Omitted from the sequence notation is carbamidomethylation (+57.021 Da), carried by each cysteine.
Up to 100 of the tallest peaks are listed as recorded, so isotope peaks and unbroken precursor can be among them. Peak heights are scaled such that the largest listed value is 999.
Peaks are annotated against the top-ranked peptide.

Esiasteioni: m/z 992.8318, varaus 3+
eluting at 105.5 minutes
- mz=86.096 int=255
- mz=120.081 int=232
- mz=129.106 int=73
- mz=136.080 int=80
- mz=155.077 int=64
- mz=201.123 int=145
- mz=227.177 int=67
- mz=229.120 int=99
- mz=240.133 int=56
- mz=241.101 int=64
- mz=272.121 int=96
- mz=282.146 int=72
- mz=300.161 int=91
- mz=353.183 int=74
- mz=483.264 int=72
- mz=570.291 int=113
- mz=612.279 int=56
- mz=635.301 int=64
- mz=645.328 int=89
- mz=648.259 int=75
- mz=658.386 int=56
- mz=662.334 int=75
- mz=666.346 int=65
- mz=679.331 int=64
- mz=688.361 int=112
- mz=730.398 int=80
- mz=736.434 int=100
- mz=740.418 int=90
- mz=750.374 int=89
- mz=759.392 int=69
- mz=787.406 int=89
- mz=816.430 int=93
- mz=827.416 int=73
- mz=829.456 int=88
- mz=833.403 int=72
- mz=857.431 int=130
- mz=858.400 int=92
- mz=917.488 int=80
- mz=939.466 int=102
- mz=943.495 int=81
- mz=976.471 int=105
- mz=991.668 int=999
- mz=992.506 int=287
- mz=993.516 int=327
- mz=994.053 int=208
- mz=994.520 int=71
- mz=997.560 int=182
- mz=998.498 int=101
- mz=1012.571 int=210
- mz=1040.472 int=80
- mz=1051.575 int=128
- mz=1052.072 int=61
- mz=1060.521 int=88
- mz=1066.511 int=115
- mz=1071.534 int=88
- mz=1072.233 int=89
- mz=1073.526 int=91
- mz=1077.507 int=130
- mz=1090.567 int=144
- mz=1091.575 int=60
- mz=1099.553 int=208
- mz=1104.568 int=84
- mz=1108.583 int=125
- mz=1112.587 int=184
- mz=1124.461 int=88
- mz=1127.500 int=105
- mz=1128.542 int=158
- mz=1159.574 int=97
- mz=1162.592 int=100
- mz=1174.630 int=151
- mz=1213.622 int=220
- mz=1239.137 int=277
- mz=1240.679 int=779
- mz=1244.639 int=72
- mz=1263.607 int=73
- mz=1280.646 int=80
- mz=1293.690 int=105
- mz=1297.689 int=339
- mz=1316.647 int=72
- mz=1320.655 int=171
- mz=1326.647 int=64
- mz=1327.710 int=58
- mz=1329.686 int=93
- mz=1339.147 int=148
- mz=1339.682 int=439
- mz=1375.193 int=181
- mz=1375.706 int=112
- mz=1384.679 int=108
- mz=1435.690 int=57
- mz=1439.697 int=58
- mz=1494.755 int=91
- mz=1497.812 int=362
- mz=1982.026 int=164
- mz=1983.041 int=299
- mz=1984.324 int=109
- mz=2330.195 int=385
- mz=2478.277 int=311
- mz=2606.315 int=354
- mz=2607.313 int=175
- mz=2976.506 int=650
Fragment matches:
1240.679 → y11
2976.506 → precursor
2330.195 → y21
1497.812 → y14
2606.315 → y23
1297.689 → y12
1239.137 → y22^2+
86.096 → imm. L/I
120.081 → imm. F
1112.587 → y10
997.560 → y9
2607.313 → y23 M+1
201.123 → a2
229.120 → b2
300.161 → b3
740.418 → y6
1060.521 → b20-18^2+
353.183 → b4-18
282.146 → b3-18
Assignment: EVAAEFDNPVMLYSIGKDSAVMLHLAR - 90%
Precursor mass error: -5.0 ppm
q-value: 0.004
From protein: Sulfate adenylyltransferase subunit 2 (cysD, Q3KHY6)
Residues: 21-47
Species: Pseudomonas fluorescens
Precursor neutral mass: 2975.474 Da
Order not fixed by the main ion series: E1-V2, D7-Y13, S14-I15, S19-V21, M22-R27

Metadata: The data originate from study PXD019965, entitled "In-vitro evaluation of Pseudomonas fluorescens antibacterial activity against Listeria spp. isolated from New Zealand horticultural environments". The sample analysed here came from Pseudomonas fluorescens. Experimental condition: material: cells; medium: BHI broth; time: 24 h growth; extract: whole-cell lysate, tryptic digest. Proteins were subjected to digestion with trypsin. Instrument = TripleTOF 6600.